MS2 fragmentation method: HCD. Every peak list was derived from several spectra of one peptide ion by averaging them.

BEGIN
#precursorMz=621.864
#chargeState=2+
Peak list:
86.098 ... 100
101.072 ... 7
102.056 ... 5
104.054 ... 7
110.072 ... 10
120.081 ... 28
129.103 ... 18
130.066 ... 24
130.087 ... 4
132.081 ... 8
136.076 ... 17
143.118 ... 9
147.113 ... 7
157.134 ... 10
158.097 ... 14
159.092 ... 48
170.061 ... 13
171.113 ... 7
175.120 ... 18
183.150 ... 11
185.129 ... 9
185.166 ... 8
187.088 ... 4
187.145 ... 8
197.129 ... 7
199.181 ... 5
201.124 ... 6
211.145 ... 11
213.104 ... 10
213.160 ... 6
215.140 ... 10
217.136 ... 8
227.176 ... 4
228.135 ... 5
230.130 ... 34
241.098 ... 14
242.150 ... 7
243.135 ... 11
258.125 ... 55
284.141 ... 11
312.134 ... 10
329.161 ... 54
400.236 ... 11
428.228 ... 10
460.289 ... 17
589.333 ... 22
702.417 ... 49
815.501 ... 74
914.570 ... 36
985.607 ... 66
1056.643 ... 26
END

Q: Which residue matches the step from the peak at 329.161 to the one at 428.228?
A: Spacing 99.067 -> valine (V), residue mass 99.068.

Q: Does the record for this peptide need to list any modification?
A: No reportable modification.

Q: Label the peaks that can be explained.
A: 86.098 = immonium L/I | 102.056 = immonium E | 143.118 = int. AV-CO | 157.134 = int. AL-CO | 159.092 = immonium W | 171.113 = int. AV | 175.120 = y1 | 185.129 = int. AL | 185.166 = int. VI-CO | 187.145 = int. LT-CO | 197.129 = int. LT-H2O | 199.181 = int. IL-CO | 213.160 = int. VI | 215.140 = int. LT | 227.176 = int. IL | 230.130 = a2 | 242.150 = int. AAV | 243.135 = int. LE | 258.125 = b2 | 329.161 = b3 | 400.236 = a4 | 428.228 = b4 | 460.289 = y4 | 589.333 = y5 | 702.417 = y6 | 815.501 = y7 | 914.570 = y8 | 985.607 = y9 | 1056.643 = y10

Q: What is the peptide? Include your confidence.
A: WAAVILEALTR (confidence 99%)

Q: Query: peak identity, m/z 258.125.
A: The signal at m/z 258.125 is annotated b2: the first 2 residues (WA), charge 1+.

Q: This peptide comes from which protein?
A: 2-succinyl-5-enolpyruvyl-6-hydroxy-3-cyclohexene-1-carboxylate synthase (menD, P17109), residues 10 to 20.

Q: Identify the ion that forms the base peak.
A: Identity of m/z 86.098: immonium L/I - the immonium ion of leucine or isoleucine.